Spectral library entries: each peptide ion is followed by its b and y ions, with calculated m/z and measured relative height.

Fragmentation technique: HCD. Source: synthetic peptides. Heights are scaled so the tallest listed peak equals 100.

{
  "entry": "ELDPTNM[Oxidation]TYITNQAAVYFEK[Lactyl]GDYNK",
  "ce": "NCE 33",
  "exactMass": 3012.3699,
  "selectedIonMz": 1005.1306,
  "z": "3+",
  "peaks": [[147.113, 13, "y1"], [243.134, 19, "b2"], [261.156, 22, "y2"], [358.161, 47, "b3"], [424.219, 27, "y3"], [455.214, 3, "b4"], [536.751, 3, "y8++"], [539.246, 20, "y4"], [556.261, 3, "b5"], [596.267, 61, "y5"], [618.283, 5, "y9++"], [670.304, 5, "b6"], [796.384, 59, "y6"], [817.340, 8, "b7"], [918.387, 11, "b8"], [925.426, 42, "y7"], [1072.495, 61, "y8"], [1081.451, 22, "b9"], [1194.535, 25, "b10"], [1235.558, 100, "y9"], [1295.582, 9, "b11"], [1295.586, 9, "b22++"], [1334.626, 39, "y10"], [1405.663, 37, "y11"], [1409.625, 3, "b12"], [1476.701, 16, "y12"], [1604.759, 5, "y13"]]
}

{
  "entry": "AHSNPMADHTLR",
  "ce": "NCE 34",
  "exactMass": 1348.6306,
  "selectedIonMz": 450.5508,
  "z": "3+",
  "peaks": [[175.119, 71, "y1"], [209.103, 73, "b2"], [263.658, 19, "y4++"], [288.203, 12, "y2"], [389.251, 38, "y3"], [410.178, 47, "b4"], [422.211, 11, "y7++"], [470.737, 27, "y8++"], [526.310, 100, "y4"], [641.337, 38, "y5"], [712.374, 71, "y6"], [843.414, 39, "y7"], [940.467, 27, "y8"]]
}

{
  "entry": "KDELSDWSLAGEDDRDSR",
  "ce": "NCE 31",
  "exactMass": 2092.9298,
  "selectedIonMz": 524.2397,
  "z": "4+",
  "peaks": [[175.119, 35, "y1"], [187.090, 7, "b3++"], [244.129, 11, "b2"], [262.151, 97, "y2"], [267.143, 17, "y4++"], [324.657, 28, "y5++"], [373.172, 9, "b3"], [382.170, 14, "y6++"], [446.691, 4, "y7++"], [475.202, 67, "y8++"], [481.217, 12, "b8++"], [486.256, 8, "b4"], [510.721, 100, "y9++"], [533.279, 2, "y4"], [537.759, 1, "b9++"], [567.263, 58, "y10++"], [573.277, 6, "b10++"], [573.288, 6, "b5"], [610.779, 38, "y11++"], [648.306, 1, "y5"], [688.315, 56, "b6"], [703.818, 6, "y12++"], [781.336, 1, "b14++"], [859.387, 1, "b15++"], [861.390, 1, "y15++"], [874.394, 10, "b7"], [960.416, 5, "b17++"], [961.426, 18, "b8"], [1074.510, 3, "b9"]]
}

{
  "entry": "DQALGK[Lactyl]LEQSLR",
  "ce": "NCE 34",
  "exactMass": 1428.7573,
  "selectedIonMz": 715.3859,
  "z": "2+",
  "peaks": [[175.119, 18, "y1"], [244.093, 72, "b2"], [288.203, 5, "y2"], [315.130, 53, "b3"], [375.235, 8, "y3"], [428.214, 3, "b4"], [473.272, 1, "y7++"], [485.235, 2, "b5"], [503.294, 13, "y4"], [558.325, 2, "y9++"], [628.330, 1, "b11++"], [632.336, 19, "y5"], [685.352, 2, "b6"], [745.420, 34, "y6"], [945.536, 15, "y7"], [1002.558, 100, "y8"], [1115.642, 36, "y9"], [1142.569, 1, "b10"], [1186.679, 32, "y10"]]
}

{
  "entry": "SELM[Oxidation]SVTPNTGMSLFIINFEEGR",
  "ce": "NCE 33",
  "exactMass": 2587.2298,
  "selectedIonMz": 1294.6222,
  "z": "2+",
  "peaks": [[175.119, 76, "y1"], [217.082, 18, "b2"], [232.140, 15, "y2"], [330.166, 57, "b3"], [361.183, 20, "y3"], [477.201, 29, "b4"], [564.233, 22, "b5"], [751.337, 43, "y6"], [864.421, 50, "y7"], [864.425, 50, "y15++"], [977.505, 24, "y8"], [1124.573, 36, "y9"], [1237.658, 20, "y10"], [1324.690, 24, "y11"], [1512.752, 22, "y13"], [1613.799, 13, "y14"], [1824.895, 100, "y16"], [1837.907, 21, "b17"], [1925.943, 28, "y17"]]
}

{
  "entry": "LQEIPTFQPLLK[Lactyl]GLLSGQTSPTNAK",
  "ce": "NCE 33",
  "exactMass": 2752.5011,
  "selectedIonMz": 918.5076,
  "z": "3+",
  "peaks": [[147.113, 7, "y1"], [218.150, 6, "y2"], [242.150, 52, "b2"], [332.193, 10, "y3"], [371.193, 100, "b3"], [433.241, 4, "y4"], [484.277, 21, "b4"], [530.293, 64, "y5"], [552.288, 1, "y11++"], [617.325, 26, "y6"], [718.373, 28, "y7"], [829.445, 8, "b7"], [846.432, 7, "y8"], [899.009, 4, "y17++"], [903.453, 52, "y9"], [954.546, 3, "b17++"], [957.504, 18, "b8"], [990.485, 75, "y10"], [1036.573, 3, "y19++"], [1103.569, 36, "y11"], [1135.623, 2, "y21++"], [1167.641, 14, "b10"], [1216.653, 6, "y12"], [1273.675, 33, "y13"], [1280.725, 8, "b11"], [1473.791, 12, "y14"], [1537.862, 4, "b13"], [1586.875, 5, "y15"], [1797.012, 8, "y17"]]
}

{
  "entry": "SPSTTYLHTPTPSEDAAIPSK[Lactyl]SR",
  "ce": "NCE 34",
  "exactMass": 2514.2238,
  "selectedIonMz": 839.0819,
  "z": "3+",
  "peaks": [[175.119, 10, "y1"], [185.092, 9, "b2"], [272.124, 3, "b3"], [323.680, 10, "y5++"], [549.299, 6, "y4"], [646.352, 100, "y5"], [759.436, 18, "y6"], [807.868, 5, "b15++"], [830.473, 17, "y7"], [887.426, 5, "b8"], [901.510, 10, "y8"], [988.473, 5, "b9"], [1016.537, 9, "y9"], [1127.547, 3, "b21++"], [1186.574, 8, "b11"], [1232.612, 4, "y11"], [1329.664, 6, "y12"], [1527.765, 8, "y14"]]
}